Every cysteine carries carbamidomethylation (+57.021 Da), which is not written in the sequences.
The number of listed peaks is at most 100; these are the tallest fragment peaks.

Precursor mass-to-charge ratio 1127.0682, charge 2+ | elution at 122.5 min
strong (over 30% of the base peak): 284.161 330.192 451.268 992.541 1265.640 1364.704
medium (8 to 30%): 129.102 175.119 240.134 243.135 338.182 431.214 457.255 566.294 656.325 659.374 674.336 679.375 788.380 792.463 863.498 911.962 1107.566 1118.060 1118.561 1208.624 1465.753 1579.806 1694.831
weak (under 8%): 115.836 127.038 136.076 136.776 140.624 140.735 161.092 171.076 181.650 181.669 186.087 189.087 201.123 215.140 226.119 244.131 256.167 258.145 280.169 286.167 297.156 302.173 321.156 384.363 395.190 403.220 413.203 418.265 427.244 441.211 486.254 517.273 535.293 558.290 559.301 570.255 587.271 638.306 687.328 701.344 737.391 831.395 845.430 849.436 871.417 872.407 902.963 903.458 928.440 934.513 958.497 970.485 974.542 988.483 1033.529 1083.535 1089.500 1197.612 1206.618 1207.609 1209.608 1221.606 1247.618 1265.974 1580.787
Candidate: STLEKDNTVGTDEALLDIYR
Match probability: 0.99
Competing matches: -
Modifications: none
Intensity explained: 69%
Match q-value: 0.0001
Neutral mass: 2252.122 Da
Annotated peaks: 136.076 imm(Y); 161.092 a2; 171.076 b2-H2O; 175.119 y1; 189.087 b2; 201.123 int TV; 215.140 int TL; 240.134 int EK-H2O; 243.135 int LE; 244.131 int KD; 258.145 int EK; 284.161 b3-H2O; 302.173 b3; 321.156 y2-NH3; 338.182 y2; 403.220 a4; 413.203 b4-H2O; 431.214 b4; 451.268 y3; 486.254 int LEKD; 566.294 y4; 656.325 b6-H2O; 674.336 b6; 679.375 y5; 788.380 b7; 792.463 y6; 863.498 y7; 871.417 b8-H2O; 872.407 b8-NH3; 902.963 y16-H2O(2+); 903.458 y16-NH3(2+); 911.962 y16(2+); 970.485 b9-H2O; 974.542 y8-H2O; 988.483 b9; 992.541 y8; 1107.566 y9; 1118.060 p-H2O(2+); 1118.561 p-NH3(2+); 1208.624 y10; 1247.618 y11-H2O; 1265.640 y11; 1364.704 y12; 1465.753 y13; 1579.806 y14; 1694.831 y15

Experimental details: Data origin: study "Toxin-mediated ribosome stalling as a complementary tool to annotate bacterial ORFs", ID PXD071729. The material is from Mycobacterium tuberculosis H37Rv. Proteins were cut into peptides with trypsin. Instrument | Orbitrap Eclipse.